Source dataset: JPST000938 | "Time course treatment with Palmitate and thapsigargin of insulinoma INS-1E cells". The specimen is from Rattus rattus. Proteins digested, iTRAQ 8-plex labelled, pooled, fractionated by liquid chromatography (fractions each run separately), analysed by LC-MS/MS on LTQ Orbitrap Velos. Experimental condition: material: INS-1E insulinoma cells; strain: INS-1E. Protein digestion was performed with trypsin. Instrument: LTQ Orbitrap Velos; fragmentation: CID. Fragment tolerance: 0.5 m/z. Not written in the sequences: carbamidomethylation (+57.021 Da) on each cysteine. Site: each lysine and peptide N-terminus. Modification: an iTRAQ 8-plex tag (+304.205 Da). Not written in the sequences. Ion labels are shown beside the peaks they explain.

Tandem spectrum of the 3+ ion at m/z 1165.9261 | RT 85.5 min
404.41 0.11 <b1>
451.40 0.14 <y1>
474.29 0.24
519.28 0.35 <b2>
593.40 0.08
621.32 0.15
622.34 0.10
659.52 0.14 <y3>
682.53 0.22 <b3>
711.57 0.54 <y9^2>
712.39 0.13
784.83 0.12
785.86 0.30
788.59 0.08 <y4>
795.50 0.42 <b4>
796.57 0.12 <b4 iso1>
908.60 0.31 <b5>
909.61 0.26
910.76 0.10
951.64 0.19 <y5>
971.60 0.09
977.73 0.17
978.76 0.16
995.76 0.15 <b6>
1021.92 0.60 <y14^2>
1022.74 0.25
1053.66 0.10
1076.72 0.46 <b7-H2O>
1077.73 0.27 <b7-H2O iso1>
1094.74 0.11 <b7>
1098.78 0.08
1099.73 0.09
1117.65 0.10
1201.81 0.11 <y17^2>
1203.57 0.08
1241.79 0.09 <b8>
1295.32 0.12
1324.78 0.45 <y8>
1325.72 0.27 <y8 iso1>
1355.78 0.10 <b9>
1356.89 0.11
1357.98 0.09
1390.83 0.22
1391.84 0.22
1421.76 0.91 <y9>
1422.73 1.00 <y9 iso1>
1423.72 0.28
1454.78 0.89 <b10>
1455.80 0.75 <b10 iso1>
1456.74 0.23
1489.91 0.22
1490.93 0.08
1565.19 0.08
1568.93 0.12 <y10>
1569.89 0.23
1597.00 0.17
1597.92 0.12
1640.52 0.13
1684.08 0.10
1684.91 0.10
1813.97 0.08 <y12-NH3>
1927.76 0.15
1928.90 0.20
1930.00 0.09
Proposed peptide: VDYILSVM[Oxidation]NVPNFDFPPEFYEHAK 99%
Mass error: -3.4 ppm
Explained intensity: 62%
Cleavages seen: 17 of 23
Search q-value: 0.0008
Neutral mass: 3494.756 Da
Residues the ladder does not order: P11-D14, P17-F19, H22-A23